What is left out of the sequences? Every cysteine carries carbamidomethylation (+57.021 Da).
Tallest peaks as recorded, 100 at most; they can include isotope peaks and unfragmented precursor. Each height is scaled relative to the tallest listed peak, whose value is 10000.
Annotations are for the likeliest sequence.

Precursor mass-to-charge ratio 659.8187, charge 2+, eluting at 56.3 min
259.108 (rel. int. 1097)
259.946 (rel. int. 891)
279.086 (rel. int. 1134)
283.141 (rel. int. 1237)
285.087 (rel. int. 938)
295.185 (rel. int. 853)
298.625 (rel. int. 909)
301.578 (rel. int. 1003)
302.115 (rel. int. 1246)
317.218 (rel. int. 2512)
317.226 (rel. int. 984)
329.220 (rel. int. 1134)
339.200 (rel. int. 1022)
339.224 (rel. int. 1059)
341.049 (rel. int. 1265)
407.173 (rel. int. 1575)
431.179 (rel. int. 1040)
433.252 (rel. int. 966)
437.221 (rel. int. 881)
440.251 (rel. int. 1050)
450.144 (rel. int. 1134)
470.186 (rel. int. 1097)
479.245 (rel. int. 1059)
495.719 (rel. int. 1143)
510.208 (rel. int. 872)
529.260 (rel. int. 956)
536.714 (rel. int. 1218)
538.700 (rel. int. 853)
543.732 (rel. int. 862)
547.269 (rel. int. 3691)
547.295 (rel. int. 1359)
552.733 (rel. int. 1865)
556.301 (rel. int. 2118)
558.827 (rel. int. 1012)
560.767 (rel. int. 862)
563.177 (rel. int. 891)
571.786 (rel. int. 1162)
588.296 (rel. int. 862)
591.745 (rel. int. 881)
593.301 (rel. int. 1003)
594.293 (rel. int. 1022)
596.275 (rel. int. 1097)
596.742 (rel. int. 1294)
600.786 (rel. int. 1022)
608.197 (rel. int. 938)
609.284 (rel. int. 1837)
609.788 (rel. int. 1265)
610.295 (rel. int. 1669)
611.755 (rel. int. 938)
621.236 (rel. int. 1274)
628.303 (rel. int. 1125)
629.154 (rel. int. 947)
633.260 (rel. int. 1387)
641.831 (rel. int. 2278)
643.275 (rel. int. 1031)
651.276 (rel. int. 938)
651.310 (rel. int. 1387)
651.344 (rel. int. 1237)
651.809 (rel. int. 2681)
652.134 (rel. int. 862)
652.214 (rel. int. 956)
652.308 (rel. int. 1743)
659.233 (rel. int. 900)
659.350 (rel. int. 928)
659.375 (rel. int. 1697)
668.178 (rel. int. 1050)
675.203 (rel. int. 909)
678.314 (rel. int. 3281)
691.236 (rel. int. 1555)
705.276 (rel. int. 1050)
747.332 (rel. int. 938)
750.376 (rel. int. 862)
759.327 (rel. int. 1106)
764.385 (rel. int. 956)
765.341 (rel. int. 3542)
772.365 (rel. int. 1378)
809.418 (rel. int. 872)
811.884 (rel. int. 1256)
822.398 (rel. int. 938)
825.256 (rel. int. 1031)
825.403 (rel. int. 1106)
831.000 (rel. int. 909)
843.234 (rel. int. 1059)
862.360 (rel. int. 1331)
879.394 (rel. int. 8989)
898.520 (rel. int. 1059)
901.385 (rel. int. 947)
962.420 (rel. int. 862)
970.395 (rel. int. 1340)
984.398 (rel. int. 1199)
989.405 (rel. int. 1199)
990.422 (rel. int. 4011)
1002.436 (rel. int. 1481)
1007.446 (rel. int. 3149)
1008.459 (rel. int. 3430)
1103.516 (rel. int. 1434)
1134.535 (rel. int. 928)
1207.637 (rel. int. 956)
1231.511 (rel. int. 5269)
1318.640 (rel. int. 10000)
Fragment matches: y3+ (317.218) | internal PLQ (339.200) | b4+ (440.251) | y9-NH3++ (495.719) | y5-H2O+ (529.260) | y5+ (547.269) | y10++ (560.767) | y11-NH3++ (600.786) | y11++ (609.284) | y11++ isotope (609.788) | y11++ 2nd isotope (610.295) | p-NH3++ (651.310) | y6+ (678.314) | y7-H2O+ (747.332) | y7+ (765.341) | b7+ (772.365) | y8-NH3+ (862.360) | y8+ (879.394) | b9-H2O+ (984.398) | y9-NH3+ (990.422) | b9+ (1002.436) | y9+ (1007.446) | y10-NH3+ (1103.516)
Suggested sequence: TPLQNSMDDLGK
Posterior probability: 99%
Mods: none; Theoretical neutral mass: 1317.6235 Da; Mass error: -0.5 ppm; Bond coverage: 8 of 11; From protein: Calcium-transporting ATPase 1 (pmr1, O59868); Taxon: Schizosaccharomyces pombe; Residues whose order the peaks leave open: L10-K12

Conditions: Material from Schizosaccharomyces pombe 927 was analysed. Experimental condition: material: mitochondria; extract: anti-cMyc immunoprecipitate. Digestion enzyme: trypsin. Data were collected on timsTOF Pro.